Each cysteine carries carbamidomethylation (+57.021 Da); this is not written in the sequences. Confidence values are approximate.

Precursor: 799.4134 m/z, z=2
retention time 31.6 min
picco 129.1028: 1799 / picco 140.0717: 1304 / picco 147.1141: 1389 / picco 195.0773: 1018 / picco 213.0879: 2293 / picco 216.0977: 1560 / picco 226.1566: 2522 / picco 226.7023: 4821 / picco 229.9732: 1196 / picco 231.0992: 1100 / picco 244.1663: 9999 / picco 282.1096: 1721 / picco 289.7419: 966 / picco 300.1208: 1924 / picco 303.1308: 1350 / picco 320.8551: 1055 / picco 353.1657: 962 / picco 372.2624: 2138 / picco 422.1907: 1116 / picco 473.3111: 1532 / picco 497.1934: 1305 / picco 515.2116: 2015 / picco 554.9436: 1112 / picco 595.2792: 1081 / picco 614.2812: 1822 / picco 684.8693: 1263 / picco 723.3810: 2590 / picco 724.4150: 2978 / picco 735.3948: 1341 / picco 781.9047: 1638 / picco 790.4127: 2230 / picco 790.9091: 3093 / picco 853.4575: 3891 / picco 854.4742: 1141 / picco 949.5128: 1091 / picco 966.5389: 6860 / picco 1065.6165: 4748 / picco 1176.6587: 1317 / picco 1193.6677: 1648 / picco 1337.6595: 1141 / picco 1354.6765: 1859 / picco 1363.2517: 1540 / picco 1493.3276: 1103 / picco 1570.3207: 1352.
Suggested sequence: ETSSQVLENHTKPK
Est. probability: 0.99
Competing matches: none
Mods: none | Chemical formula: C67H112N20O25 | Calculated mass: 1596.8107 Da | Matched intensity: 68% | Cleavages seen: 10 of 13 | Source protein: DNA repair protein complementing XP-C cells (XPC, Q01831) | Residues: 348-361 | Neutral mass: 1596.812 Da | Peptide ends: one end was not made by the enzyme | Order taken from the database: E1-T2, N9-H10
Marked peaks: 129.10 (y1-H2O); 147.11 (y1); 213.09 (b2-H2O); 216.10 (internal SQ); 226.16 (y2-H2O); 231.10 (b2); 244.17 (y2); 300.12 (b3-H2O); 303.13 (internal SSQ); 372.26 (y3); 473.31 (y4); 515.21 (b5-H2O); 614.28 (b6-H2O); 724.42 (y6); 790.41 (precursor-H2O²⁺); 790.91 (precursor-NH3²⁺); 853.46 (y7); 949.51 (y8-NH3); 966.54 (y8); 1065.62 (y9); 1176.66 (y10-NH3); 1193.67 (y10); 1337.66 (b12-NH3); 1354.68 (b12)

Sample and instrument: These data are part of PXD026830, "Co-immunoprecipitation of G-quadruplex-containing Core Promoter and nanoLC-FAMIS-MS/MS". Sample: Homo sapiens. Experimental condition: strain: HEK293T; material: nuclear extract; extract: pull-down with biotinylated G4-containing core promoter DNA; treatment: vehicle (DMSO). The protein sample was treated with trypsin for digestion. Run on Orbitrap Exploris 480, fragmented with HCD.